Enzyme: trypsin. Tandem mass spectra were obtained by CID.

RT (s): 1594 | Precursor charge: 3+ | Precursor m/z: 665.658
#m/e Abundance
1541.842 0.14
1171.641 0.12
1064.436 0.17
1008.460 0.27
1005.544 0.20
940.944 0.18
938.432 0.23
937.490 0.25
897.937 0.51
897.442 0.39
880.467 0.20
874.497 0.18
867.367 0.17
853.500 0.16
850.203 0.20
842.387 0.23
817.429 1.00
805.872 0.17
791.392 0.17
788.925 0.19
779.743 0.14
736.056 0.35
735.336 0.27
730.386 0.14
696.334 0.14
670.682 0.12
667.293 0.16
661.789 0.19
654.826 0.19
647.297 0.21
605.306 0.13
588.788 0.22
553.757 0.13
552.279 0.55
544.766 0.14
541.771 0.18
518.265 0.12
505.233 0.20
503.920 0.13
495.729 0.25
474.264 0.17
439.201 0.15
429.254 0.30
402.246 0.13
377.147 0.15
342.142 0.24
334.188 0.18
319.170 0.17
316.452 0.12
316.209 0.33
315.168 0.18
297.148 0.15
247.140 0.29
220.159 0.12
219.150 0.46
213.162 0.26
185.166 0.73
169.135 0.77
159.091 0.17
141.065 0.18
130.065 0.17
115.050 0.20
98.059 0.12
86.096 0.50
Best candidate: none found